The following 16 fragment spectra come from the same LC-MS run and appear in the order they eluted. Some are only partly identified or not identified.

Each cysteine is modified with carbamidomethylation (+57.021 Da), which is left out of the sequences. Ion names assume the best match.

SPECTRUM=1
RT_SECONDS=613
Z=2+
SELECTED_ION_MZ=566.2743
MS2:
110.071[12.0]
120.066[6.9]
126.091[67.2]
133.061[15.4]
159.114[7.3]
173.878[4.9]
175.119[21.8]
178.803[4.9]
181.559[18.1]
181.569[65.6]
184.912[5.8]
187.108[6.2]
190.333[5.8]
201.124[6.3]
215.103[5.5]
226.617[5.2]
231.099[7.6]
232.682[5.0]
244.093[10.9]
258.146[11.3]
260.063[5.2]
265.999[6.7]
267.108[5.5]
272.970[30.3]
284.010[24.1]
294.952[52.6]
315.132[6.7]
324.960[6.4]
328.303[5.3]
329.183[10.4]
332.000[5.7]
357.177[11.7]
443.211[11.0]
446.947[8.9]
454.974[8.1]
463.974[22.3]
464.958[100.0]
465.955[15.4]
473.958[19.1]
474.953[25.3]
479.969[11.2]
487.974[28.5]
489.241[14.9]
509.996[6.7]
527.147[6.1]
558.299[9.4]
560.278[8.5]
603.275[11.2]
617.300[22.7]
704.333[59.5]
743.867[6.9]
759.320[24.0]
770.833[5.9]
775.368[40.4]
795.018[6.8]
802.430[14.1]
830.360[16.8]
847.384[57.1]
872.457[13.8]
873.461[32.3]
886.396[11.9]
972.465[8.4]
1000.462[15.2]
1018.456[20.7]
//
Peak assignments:
704.33 y7+
775.37 y8+
617.30 y6+
175.12 y1+
1018.46 y10+
489.24 y4+
886.40 y9-NH3+
357.18 b3+
443.21 y9-H2O++
329.18 a3+
560.28 y5+
315.13 int. DQA
201.12 a2+
Candidate: IDQASGAAQDR
Conf.: secure, 98%
Explained intensity: 22% | Cleavages seen: 7 of 10 | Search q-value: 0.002 | Organism: Saccharomyces cerevisiae

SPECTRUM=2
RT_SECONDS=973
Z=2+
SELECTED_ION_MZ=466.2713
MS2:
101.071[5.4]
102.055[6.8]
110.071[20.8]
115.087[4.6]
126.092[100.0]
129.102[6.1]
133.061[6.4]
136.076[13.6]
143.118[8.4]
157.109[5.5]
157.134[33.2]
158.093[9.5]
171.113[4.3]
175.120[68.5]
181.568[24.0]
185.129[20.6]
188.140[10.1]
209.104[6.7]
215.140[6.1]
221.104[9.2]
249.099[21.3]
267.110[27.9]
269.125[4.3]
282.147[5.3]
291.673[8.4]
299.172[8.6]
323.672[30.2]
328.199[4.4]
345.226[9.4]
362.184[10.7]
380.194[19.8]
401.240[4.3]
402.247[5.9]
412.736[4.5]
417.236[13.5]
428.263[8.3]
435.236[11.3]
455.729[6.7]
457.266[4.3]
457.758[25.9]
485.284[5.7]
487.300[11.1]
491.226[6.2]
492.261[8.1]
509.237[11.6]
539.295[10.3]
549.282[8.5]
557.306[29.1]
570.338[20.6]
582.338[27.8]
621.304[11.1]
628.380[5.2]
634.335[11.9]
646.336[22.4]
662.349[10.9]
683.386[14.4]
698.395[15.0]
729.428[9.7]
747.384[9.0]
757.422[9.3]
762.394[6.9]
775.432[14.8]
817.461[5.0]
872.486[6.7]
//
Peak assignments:
175.12 y1+
457.76 precursor-NH3++
775.43 y7+
662.35 y6+
729.43 a7+
158.09 y1-NH3+
757.42 b7+
102.06 imm E
157.11 y1-H2O+
628.38 b6+
457.27 precursor-H2O++
Candidate: RLGLTSER
Conf.: favoured, 75%

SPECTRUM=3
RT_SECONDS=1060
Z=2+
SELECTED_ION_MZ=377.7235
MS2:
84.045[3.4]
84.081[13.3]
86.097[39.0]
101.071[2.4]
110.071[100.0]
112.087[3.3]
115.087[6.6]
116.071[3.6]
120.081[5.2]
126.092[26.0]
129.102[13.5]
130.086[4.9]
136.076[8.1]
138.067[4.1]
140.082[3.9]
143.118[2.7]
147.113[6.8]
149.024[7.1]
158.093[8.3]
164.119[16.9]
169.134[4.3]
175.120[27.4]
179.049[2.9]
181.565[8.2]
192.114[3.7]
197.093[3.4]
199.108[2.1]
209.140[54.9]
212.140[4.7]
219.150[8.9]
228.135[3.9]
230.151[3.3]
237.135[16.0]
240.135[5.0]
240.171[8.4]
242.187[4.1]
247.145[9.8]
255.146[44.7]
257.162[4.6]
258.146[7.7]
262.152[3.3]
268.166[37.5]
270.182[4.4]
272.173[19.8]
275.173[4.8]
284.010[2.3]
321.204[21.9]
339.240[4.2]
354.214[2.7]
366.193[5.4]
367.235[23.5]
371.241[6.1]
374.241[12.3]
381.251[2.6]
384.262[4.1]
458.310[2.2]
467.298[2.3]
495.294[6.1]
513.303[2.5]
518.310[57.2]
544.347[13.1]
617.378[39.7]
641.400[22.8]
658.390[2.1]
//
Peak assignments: nothing assigned
Candidate: unknown

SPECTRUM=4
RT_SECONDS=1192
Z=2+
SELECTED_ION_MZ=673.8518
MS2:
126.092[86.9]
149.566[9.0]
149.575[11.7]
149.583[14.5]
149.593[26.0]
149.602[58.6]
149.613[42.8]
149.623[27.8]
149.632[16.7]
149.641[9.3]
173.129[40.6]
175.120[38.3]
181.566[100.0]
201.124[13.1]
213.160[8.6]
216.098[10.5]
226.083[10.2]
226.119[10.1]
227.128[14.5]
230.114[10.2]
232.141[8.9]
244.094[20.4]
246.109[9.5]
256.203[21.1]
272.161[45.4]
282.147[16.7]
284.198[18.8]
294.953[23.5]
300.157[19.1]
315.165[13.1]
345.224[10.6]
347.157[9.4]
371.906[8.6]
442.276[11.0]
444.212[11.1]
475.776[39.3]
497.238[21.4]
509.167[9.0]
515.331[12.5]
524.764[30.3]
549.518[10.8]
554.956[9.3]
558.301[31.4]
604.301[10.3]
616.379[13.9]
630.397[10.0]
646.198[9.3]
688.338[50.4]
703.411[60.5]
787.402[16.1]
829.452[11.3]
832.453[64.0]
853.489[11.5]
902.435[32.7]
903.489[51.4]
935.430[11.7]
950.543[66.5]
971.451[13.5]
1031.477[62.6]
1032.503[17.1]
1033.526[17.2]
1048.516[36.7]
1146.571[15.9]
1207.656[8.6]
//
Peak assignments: nothing assigned
Candidate: none found

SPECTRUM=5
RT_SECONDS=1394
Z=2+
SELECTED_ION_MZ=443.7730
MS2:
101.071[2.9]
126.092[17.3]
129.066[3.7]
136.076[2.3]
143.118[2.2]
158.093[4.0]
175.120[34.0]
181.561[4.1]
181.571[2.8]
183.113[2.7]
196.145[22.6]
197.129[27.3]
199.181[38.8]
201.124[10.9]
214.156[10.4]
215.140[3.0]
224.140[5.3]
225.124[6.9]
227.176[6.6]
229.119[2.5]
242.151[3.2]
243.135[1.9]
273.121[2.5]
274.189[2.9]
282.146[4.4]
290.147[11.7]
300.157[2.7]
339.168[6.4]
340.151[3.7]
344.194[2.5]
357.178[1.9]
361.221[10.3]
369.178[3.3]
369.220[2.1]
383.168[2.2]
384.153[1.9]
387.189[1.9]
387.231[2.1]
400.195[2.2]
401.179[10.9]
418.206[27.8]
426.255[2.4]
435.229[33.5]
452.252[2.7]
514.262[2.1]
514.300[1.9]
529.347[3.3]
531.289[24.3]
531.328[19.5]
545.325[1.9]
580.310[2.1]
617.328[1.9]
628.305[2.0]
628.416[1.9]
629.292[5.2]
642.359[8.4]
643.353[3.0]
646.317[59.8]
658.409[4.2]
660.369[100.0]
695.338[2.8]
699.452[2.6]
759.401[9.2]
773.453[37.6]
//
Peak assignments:
660.37 y5+
199.18 a2+
773.45 y6+
175.12 y1+
531.33 y4+
126.09 imm K(ac)-NH3
361.22 y3+
642.36 y5-H2O+
225.12 int. IE-H2O
227.18 b2+
282.15 int. EK(ac)-H2O
158.09 y1-NH3+
369.18 int. EK(ac)S-H2O
215.14 int. IE-CO
274.19 y2+
300.16 int. EK(ac)
344.19 y3-NH3+
143.12 imm K(ac)
387.23 y6++
387.19 int. EK(ac)S
514.30 y4-NH3+
243.14 int. IE
Candidate: IIEK(ac)SVR
Conf.: secure, 98%
Explained intensity: 48% | Cleavages seen: 6 of 6 | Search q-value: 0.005 | Organism: Saccharomyces cerevisiae

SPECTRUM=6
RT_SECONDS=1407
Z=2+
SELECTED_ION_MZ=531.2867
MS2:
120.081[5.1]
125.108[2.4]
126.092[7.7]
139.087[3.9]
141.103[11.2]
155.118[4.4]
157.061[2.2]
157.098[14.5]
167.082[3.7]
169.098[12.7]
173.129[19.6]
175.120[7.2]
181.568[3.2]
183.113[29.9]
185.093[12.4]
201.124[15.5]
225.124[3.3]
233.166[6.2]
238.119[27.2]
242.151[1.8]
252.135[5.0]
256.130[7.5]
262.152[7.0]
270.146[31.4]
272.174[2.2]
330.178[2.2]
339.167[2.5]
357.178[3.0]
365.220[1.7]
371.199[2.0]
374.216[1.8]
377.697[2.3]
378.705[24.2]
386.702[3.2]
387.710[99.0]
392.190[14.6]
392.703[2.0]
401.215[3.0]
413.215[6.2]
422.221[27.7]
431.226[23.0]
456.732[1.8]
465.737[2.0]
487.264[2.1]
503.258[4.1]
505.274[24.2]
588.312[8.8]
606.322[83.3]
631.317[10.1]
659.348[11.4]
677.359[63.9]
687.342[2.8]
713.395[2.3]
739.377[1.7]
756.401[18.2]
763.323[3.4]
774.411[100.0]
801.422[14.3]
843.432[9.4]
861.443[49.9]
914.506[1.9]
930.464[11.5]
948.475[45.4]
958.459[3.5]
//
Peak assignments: nothing assigned
Candidate: no confident match

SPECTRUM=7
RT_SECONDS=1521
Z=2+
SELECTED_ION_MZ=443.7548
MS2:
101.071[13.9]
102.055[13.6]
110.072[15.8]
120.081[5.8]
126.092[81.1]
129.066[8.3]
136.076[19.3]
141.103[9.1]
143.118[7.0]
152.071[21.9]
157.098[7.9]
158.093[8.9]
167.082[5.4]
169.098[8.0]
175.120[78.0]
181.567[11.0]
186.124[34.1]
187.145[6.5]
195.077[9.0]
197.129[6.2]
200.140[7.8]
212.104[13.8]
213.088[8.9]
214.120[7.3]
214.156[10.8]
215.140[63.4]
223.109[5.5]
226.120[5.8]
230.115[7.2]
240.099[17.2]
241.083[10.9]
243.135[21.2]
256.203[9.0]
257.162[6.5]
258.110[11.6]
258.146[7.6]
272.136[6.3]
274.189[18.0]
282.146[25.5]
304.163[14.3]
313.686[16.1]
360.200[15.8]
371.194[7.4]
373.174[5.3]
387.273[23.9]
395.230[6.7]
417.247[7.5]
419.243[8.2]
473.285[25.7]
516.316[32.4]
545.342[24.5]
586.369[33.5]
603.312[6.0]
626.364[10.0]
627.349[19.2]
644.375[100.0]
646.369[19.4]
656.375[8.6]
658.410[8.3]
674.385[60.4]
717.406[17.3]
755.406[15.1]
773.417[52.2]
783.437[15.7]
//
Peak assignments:
644.38 y5+
175.12 y1+
215.14 a2+
773.42 y6+
516.32 y4+
387.27 y3+
243.14 b2+
627.35 y5-NH3+
274.19 y2+
313.69 y5-H2O++
755.41 y6-H2O+
101.07 imm Q
102.06 imm E
626.36 y5-H2O+
158.09 y1-NH3+
371.19 b3+
257.16 y2-NH3+
Candidate: LEQELVR
Conf.: favoured, 80%
Competing matches: IEQELVR (outside chance, 15%)

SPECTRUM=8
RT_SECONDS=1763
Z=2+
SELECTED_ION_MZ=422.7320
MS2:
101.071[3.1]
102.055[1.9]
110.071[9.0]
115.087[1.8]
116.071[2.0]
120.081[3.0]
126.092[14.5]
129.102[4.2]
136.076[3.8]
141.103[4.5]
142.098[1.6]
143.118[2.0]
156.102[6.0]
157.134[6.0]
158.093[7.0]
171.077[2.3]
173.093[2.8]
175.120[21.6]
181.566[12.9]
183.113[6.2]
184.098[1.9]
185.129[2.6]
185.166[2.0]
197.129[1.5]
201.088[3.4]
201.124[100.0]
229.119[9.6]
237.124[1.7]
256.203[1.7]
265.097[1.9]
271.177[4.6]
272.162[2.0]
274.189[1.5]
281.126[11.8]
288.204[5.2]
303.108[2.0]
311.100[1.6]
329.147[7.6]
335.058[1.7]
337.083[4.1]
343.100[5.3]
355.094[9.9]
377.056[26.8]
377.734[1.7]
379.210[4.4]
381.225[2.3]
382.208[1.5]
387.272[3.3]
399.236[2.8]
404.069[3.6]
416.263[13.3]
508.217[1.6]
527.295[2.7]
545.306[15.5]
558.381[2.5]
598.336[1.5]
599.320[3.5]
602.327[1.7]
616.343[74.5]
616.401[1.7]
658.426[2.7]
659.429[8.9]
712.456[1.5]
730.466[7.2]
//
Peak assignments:
201.12 a2+
616.34 y5+
175.12 y1+
545.31 y4+
416.26 y3+
229.12 b2+
329.15 int. AEQ
158.09 y1-NH3+
157.13 int. IA-CO
288.20 y2+
271.18 y2-NH3+
599.32 y5-NH3+
201.09 int. AE
101.07 imm Q
173.09 int. AE-CO
399.24 y3-NH3+
527.30 y4-H2O+
185.13 int. IA
272.16 a3+
102.06 imm E
598.34 y5-H2O+
Candidate: DIAEQLR
Conf.: probable, 90%
Explained intensity: 60% | Cleavages seen: 5 of 6 | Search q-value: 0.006 | Organism: Saccharomyces cerevisiae

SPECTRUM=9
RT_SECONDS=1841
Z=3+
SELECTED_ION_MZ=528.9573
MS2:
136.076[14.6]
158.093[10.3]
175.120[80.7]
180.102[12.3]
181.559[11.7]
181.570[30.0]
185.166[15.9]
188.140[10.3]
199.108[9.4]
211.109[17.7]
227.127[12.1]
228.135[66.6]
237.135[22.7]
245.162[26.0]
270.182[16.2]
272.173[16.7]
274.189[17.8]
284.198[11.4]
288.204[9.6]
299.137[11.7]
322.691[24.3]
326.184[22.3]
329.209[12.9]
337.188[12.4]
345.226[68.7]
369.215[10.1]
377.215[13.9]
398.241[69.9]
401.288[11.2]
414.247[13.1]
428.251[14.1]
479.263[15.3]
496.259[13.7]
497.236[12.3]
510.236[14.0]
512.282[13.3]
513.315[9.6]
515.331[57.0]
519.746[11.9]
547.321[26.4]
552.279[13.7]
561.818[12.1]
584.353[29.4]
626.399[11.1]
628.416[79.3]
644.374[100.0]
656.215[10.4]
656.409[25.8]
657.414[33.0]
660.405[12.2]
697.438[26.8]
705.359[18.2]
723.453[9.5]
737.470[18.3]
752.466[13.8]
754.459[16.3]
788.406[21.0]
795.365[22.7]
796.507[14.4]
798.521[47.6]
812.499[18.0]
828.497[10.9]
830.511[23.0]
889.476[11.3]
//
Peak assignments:
644.37 y6+
175.12 y1+
547.32 y5+
322.69 y6++
237.14 b2+
705.36 int. PEPPNK(ac)
479.26 int. PPNK(ac)
377.22 y3+
561.82 y10++
158.09 y1-NH3+
369.22 int. PGIT
Candidate: VHPEPPNK(ac)PGITTR
Conf.: probable, 90%
Explained intensity: 23% | Cleavages seen: 6 of 13 | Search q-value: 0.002 | Organism: Saccharomyces cerevisiae

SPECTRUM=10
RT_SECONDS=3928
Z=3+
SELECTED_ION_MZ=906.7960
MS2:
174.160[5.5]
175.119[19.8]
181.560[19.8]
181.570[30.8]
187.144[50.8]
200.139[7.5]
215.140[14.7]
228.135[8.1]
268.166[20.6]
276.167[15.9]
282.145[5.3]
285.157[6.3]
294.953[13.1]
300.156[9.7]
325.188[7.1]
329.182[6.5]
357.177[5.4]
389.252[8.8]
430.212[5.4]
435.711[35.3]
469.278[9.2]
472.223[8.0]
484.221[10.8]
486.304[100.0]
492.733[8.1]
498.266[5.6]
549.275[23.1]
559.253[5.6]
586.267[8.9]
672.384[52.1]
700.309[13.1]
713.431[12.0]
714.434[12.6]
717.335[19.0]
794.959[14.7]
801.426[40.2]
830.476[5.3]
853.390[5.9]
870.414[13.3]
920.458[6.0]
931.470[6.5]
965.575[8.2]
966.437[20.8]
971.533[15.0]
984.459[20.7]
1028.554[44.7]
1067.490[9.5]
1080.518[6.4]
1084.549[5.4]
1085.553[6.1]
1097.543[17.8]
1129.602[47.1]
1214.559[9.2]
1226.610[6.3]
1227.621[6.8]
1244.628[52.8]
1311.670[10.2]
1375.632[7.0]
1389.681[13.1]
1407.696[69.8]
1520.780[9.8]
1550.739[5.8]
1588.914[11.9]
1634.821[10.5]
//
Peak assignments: nothing assigned
Candidate: unassigned

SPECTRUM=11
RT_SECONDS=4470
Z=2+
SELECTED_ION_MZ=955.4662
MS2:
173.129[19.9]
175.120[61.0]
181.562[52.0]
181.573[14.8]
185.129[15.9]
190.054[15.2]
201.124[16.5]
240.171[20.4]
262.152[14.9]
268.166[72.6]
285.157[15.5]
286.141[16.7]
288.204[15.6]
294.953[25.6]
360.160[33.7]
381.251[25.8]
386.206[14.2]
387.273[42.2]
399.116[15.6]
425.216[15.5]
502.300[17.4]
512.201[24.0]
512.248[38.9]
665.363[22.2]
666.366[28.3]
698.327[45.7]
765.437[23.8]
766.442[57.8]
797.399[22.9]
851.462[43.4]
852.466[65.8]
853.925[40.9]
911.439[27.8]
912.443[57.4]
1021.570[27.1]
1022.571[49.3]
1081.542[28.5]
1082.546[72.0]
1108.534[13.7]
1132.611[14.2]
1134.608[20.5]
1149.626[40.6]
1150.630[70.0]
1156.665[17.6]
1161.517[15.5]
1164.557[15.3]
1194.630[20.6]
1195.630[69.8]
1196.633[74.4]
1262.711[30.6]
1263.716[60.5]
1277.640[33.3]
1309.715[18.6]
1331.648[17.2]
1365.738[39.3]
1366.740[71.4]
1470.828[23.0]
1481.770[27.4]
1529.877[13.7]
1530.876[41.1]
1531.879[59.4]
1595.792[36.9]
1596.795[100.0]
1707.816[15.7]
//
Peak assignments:
175.12 y1+
1277.64 y10+
1164.56 y9+
Candidate: FEQEVLCMEYPVIPR
Conf.: uncertain, 55%

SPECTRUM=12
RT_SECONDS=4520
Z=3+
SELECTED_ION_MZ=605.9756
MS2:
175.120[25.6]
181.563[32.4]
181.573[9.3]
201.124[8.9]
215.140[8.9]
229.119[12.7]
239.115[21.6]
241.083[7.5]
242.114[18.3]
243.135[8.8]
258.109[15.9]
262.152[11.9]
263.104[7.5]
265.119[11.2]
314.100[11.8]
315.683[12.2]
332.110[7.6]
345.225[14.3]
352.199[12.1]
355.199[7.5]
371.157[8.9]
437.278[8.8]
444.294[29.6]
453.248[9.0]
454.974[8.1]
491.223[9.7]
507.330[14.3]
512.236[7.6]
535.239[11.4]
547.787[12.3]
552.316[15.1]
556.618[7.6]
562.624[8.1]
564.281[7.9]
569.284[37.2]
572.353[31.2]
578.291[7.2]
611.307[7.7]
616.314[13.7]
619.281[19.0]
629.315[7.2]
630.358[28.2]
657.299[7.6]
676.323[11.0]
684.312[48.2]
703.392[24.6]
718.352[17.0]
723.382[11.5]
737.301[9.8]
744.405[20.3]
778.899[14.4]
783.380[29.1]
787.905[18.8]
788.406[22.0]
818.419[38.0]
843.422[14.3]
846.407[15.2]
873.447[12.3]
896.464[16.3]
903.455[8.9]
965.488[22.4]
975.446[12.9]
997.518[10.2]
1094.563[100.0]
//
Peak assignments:
175.12 y1+
619.28 y5+
718.35 y6+
846.41 y7+
975.45 y8+
262.15 y2+
491.22 y4+
611.31 b6-H2O+
512.24 b5-H2O+
629.32 b6+
Candidate: EASLEVVLEQVQNDSR
Conf.: probable, 90%
Explained intensity: 13% | Cleavages seen: 8 of 15 | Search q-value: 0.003 | Organism: Saccharomyces cerevisiae

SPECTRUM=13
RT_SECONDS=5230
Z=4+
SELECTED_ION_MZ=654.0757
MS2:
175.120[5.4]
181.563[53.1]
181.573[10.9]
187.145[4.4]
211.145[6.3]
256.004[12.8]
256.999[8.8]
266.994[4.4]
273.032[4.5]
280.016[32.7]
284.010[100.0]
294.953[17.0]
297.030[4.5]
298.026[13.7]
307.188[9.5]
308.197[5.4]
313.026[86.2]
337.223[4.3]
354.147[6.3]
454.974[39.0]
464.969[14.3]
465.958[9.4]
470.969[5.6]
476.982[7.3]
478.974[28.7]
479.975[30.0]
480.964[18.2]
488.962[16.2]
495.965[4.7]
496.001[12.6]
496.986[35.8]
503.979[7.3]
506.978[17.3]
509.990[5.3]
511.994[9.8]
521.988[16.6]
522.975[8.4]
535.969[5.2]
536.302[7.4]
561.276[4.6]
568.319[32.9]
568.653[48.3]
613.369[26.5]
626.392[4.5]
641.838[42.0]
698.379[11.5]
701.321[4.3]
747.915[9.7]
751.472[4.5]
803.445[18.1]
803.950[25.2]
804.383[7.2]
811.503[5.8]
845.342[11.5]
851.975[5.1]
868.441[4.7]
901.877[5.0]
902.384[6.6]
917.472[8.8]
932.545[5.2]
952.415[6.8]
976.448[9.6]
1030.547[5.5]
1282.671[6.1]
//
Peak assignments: nothing assigned
Candidate: no confident match

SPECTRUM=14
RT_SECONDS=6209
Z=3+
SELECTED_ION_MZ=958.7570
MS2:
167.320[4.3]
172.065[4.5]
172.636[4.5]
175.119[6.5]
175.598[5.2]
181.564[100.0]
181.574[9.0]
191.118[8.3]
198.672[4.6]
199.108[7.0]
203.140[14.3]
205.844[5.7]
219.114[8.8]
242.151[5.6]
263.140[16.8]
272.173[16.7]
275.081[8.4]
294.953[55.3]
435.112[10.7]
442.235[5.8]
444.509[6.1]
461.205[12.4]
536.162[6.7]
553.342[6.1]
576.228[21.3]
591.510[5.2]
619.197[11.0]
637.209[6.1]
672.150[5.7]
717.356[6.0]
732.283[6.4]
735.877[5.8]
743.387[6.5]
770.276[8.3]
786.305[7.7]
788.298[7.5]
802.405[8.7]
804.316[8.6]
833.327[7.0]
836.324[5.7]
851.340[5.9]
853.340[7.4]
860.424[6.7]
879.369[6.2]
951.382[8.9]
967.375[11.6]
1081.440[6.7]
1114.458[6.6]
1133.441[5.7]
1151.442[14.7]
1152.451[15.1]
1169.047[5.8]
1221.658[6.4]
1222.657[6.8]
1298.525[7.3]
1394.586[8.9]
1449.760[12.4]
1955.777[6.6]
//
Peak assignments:
1152.45 b10+ isotope
1151.44 b10+
203.14 y2+
619.20 b5-H2O+
435.11 b3+
1394.59 b12-NH3+
275.08 b2+
1298.53 b11+
833.33 b7-H2O+
536.16 b4+
732.28 b6-H2O+
637.21 b5+
851.34 b7+
1133.44 b10-H2O+
Candidate: NCCTTLTDQGFIYPTFDDNNFFAL
Conf.: probable, 90%
Explained intensity: 21% | Cleavages seen: 8 of 23 | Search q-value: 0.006 | Organism: Saccharomyces cerevisiae

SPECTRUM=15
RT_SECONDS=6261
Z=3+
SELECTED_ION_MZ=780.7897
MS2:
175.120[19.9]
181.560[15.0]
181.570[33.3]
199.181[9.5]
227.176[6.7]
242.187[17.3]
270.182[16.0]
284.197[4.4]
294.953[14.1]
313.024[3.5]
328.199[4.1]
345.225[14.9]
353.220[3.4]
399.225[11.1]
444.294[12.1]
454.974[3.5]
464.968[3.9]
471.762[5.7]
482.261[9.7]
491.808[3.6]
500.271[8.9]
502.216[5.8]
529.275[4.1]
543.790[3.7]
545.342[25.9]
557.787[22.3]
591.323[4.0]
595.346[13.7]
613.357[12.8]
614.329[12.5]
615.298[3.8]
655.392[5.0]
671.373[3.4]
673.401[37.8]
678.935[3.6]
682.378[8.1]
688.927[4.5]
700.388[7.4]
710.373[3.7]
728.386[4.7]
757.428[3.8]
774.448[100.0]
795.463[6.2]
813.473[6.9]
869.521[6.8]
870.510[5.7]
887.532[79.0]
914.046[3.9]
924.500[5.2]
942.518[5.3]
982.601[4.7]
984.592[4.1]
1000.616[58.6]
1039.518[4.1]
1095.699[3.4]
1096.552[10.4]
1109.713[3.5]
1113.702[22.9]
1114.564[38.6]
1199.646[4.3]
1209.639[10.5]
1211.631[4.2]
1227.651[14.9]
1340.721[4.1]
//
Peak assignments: nothing assigned
Candidate: none found

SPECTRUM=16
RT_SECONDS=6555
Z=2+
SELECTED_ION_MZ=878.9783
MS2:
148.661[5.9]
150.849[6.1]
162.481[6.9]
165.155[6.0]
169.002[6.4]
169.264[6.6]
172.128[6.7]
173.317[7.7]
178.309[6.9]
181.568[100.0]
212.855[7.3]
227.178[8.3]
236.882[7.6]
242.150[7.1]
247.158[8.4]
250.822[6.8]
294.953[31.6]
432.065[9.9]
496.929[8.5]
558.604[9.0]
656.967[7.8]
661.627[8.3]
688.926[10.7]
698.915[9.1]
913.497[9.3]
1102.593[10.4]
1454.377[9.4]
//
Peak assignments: nothing assigned
Candidate: unassigned

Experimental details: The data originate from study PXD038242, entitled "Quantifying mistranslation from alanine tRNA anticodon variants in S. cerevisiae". The sample is from Saccharomyces cerevisiae. The study measures how much alanine is wrongly incorporated into yeast proteins when cells express one of 57 alanine tRNAs with altered anticodons. Each strain carries a single-copy plasmid with one tRNA variant under doxycycline induction, and the proteome is analysed by LC-MS/MS to detect substitutions of the codon-specified amino acid by alanine. Sample details: material: cells; medium: medium lacking leucine and uracil. Cleaved with trypsin. How were the spectra acquired? On Orbitrap Eclipse, using HCD.